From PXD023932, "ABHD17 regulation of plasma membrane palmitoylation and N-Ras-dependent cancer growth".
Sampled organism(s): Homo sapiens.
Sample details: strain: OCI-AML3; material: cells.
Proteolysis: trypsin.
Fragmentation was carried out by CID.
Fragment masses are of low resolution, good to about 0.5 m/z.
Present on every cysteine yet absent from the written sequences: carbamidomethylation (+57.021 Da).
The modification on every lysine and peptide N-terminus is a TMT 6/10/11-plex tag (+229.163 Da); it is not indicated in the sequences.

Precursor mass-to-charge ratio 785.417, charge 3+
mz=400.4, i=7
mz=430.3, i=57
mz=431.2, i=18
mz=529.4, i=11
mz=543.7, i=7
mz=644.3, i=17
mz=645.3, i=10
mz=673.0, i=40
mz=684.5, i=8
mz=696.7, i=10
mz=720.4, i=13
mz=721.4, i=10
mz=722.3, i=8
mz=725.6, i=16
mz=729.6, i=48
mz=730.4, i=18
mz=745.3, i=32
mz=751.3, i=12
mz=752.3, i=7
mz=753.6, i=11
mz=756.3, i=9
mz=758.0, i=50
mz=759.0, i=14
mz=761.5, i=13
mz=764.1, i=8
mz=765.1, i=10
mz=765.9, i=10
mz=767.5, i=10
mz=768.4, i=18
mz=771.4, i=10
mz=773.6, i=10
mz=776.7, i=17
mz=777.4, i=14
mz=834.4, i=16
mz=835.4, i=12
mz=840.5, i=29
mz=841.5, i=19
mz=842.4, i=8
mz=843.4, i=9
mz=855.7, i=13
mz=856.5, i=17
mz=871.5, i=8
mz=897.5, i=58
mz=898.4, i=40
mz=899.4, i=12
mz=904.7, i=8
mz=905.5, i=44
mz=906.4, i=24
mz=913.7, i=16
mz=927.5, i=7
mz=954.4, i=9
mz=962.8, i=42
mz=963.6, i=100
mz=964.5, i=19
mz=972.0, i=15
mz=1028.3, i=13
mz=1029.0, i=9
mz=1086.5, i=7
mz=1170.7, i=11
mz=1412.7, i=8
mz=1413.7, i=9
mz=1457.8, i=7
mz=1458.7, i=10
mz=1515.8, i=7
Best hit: YGGDVLAGPGGGGGLGPVDVPSAR
Reliability: fairly confident
Mods: only the fixed ones | Molecular formula: C100[13C]4H165N28[15N]O33 | Calculated mass: 2353.2229 Da | Matched intensity: 50% | Protein match: Proton-coupled zinc antiporter SLC30A5 (SLC30A5, Q8TAD4) | Location: 5-28 | Organism: Homo sapiens | Measured neutral mass: 2353.229 Da
Peak assignments: 430.3 is y4, 431.2 is y4+i, 529.4 is y5, 644.3 is y6, 645.3 is y6+i, 673.0 is b14(2+), 720.4 is b15-18(2+), 725.6 is y17(2+), 729.6 is b15(2+), 758.0 is b16(2+), 834.4 is b6, 840.5 is y8, 841.5 is y8+i, 897.5 is y9, 898.4 is y9+i, 904.7 is b19-18(2+), 905.5 is b7, 906.4 is b7+i, 913.7 is b19(2+), 962.8 is b20(2+), 1457.8 is b15